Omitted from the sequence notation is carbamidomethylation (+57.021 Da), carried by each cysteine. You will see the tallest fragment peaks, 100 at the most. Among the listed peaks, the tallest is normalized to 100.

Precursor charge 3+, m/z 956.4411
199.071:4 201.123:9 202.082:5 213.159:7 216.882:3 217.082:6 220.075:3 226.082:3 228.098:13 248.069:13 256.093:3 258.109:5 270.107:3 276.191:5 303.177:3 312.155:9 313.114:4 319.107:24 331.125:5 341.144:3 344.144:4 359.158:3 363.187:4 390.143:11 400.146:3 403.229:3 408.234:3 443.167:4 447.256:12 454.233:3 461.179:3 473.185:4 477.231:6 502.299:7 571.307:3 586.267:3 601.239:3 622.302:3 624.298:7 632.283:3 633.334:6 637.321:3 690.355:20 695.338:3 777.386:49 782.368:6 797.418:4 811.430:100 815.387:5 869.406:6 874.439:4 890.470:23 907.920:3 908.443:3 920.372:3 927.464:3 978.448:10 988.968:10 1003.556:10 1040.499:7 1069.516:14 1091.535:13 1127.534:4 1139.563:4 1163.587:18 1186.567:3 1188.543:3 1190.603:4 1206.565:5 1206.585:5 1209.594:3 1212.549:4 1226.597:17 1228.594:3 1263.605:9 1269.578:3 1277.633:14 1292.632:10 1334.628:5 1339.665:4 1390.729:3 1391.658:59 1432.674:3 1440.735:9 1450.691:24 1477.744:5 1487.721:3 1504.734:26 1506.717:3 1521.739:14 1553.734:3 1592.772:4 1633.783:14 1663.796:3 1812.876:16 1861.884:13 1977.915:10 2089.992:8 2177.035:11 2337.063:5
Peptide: LSENSCSLDDLEIGAGHLSSSAFNSEK
Confidence: near certain
Formula: C118H187N33O48S
Calculated monoisotopic mass: 2866.2927 Da
Share of listed intensity explained: 30%
Bonds covered: 21 of 26
Protein match: LIM domain and actin-binding protein 1 (Lima1, F1LR10)
Location: 224-250
Protein's organism: Rattus norvegicus
Observed mass: 2866.301 Da
Residues the ladder does not order: L1-S2, D10-L11, L18-S19, S25-K27
Peaks accounted for:
y14+: 1391.658
y15+: 1504.734
y10+: 1069.516
y16+: 1633.783
y18+: 1861.884
y21+: 2177.035
y19++: 988.968
y12+: 1263.605
b3-H2O+: 312.155
b2+: 201.123
y20+: 2089.992
y5+: 624.298
y7+: 782.368
y8+: 869.406
y4+: 477.231
y22+: 2337.063
int SEN: 331.125
y11+: 1206.565
y13+: 1334.628
int LDD: 344.144
int SEN-H2O: 313.114
y23++: 1212.549
y3+: 363.187
int DDLE: 473.185
y11-H2O+: 1188.543
y24++: 1269.578
y6+: 695.338
y15-NH3+: 1487.721

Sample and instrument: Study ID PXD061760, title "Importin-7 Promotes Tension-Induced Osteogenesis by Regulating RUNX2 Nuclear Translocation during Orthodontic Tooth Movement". The sample derives from Rattus norvegicus. Sample details: material: bone marrow mesenchymal stem cells (lysate); pull-down: IgG control; extract: immunoprecipitate. Peptides were generated by digestion with trypsin. The experiment used Q Exactive as its mass spectrometer. Fragments with a clear isotope pattern were recalculated as singly charged ions.